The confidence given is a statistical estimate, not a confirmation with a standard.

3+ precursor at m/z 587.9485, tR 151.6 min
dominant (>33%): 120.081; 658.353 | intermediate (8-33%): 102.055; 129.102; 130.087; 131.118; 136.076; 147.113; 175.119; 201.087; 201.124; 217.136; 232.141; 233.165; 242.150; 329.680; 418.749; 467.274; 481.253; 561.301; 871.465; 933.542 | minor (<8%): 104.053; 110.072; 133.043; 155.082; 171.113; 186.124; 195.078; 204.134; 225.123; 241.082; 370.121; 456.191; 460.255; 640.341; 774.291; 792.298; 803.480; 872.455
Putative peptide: EALC(cam)GC(cam)TVNVPTLDGR
Confidence: 0.90
Other contenders: EALC(cam)GC(cam)SINVPTLDGR, probability 0.05
PTMs: carbamidomethylation on C4 and carbamidomethylation on C6
Elemental formula: C71H120N22O26S2
Calculated mass: 1760.8186 Da
Precursor error: +2.9 ppm
Share of listed intensity explained: 48%
Source protein: DnaJ homolog subfamily B member 1 (DNAJB1, P25685)
Observed mass: 1760.824 Da
Peak annotations for the first candidate: 102.055 is a1 | 133.043 is immonium C(cam) | 175.119 is y1 | 201.087 is b2 | 201.124 is internal TV | 232.141 is y2 | 329.680 is y6^2 | 456.191 is b4-H2O | 460.255 is y4 | 561.301 is y5 | 640.341 is y6-H2O | 658.353 is y6 | 774.291 is b7-H2O | 792.298 is b7 | 871.465 is y8

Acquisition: Sample organism: Homo sapiens. Proteolytic enzyme: trypsin. Frag. method: HCD.